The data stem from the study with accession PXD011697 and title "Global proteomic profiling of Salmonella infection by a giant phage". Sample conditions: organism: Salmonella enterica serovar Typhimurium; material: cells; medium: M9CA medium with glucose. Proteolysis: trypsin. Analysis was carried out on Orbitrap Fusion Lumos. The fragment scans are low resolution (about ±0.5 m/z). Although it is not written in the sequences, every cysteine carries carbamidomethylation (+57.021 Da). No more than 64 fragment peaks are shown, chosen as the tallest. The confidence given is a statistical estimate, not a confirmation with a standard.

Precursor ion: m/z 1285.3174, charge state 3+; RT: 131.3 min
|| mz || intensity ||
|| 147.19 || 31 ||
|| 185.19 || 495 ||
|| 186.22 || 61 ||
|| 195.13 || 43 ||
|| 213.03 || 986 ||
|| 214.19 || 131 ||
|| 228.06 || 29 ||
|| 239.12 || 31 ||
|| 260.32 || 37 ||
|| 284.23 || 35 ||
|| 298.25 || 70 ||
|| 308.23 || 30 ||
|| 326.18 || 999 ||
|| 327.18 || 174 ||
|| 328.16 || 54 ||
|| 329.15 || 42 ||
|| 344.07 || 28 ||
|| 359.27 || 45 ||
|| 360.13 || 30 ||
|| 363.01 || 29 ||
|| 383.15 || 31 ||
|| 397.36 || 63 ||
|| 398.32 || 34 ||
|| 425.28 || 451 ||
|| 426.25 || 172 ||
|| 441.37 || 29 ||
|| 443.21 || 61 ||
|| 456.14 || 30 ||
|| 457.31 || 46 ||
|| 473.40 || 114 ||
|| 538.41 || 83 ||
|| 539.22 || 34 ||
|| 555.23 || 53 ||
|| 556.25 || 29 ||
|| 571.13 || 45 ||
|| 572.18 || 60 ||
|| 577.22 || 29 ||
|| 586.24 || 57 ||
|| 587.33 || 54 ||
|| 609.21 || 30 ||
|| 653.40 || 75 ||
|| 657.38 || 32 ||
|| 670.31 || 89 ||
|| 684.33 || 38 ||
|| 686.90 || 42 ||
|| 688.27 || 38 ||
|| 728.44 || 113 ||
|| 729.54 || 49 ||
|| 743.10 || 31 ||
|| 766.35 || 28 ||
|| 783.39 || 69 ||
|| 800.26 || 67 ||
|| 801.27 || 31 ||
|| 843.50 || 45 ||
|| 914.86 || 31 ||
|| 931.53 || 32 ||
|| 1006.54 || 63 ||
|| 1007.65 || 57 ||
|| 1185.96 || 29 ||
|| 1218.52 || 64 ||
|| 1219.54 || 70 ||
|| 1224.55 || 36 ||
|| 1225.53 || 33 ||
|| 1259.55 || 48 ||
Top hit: (ac)-AVIVLDENDNVIFSQLVDEITHEPDYDAALNVLK - probable
Modifications: acetylation on the N-terminus | Formula: C172H269N41O59 | Calculated monoisotopic mass: 3852.9309 Da | Precursor error: -0.1 ppm | Bonds covered: 16 of 33 | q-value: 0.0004 | Precursor neutral mass: 3852.930 Da
Marked peaks:
147.19 y1
260.32 y2
359.27 y3
473.40 y4
586.24 y5
657.38 y6
728.44 y7
843.50 y8
1006.54 y9
1218.52 y11
213.03 b2
326.18 b3
425.28 b4
538.41 b5
653.40 b6
1224.55 b11
195.13 b2-H2O
308.23 b3-H2O
185.19 a2
298.25 a3
426.25 b4 iso1
539.22 b5 iso1
729.54 y7 iso1
1225.53 b11 iso1